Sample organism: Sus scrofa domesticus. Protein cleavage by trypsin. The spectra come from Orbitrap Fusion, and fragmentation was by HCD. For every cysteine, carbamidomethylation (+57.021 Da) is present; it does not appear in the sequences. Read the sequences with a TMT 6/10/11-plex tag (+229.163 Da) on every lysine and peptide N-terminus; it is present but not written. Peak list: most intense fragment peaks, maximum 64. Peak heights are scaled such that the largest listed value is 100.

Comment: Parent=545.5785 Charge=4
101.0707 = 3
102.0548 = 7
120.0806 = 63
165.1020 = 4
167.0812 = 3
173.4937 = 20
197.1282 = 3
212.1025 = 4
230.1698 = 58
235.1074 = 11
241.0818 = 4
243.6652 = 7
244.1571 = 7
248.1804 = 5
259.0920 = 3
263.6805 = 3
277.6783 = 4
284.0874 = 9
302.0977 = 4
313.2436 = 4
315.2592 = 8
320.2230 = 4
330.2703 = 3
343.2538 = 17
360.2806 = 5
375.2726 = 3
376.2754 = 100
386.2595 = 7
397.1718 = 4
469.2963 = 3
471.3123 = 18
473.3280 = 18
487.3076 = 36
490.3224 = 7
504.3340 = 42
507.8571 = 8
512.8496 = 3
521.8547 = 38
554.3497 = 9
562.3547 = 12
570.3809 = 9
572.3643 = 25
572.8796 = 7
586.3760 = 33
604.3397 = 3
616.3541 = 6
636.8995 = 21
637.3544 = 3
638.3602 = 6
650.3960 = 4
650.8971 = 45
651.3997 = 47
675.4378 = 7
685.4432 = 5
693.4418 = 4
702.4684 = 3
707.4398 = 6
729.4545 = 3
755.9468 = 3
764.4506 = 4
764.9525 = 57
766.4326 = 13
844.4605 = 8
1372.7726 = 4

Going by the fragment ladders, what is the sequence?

The precursor ion at m/z 545.5785 carries charge 4+, so its neutral mass is 2178.285 Da.

y fragments, read from the C-terminus, starting with one water and one proton (19.018):
y1 376.2754: +357.2576 = K(+229.16)
y2 504.3340: +128.0586 = Q
y3 651.3997: +147.0657 = F
y4 766.4326: +115.0329 = D
Taking the last y ion from MH+ leaves 1412.86 = a gap that this step does not resolve

The b-ion series, read from the N-terminus, with a start of 1.007 (one proton):
b1 343.2538: +342.2465 = L/I with the terminal +229.16
b2 471.3123: +128.0585 = Q
b3 572.3643: +101.0520 = T
b4 685.4432: +113.0789 = L/I

From b 685.4432, y 766.4326 and the neutral mass: 728.42 = a gap that this step does not resolve

What the steps support is LQTL<gap 728.42>DFQK; they leave the rest open. Each L may be isoleucine.

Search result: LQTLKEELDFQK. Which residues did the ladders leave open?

728.42: K(+229.16)EEL, 728.427 by calculation
The whole peptide comes to 2178.287 Da, against 2178.285 measured.

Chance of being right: 99%
Peak labels: 101.0707 imm(Q); 102.0548 imm(E); 120.0806 imm(F); 230.1698 intact tag; 241.0818 internal-EE-H2O; 244.1571 y2-NH3++; 259.0920 internal-EE; 315.2592 a1+; 343.2538 b1+; 376.2754 y1+; 471.3123 b2+; 487.3076 y2-NH3+; 504.3340 y2+; 512.8496 b5-H2O++; 521.8547 b5++; 554.3497 b3-H2O+; 572.3643 b3+; 586.3760 b6++; 616.3541 internal-KEE; 650.8971 b7++; 651.3997 y3+; 685.4432 b4+; 707.4398 b8++; 755.9468 b9-H2O++; 764.9525 b9++; 766.4326 y4+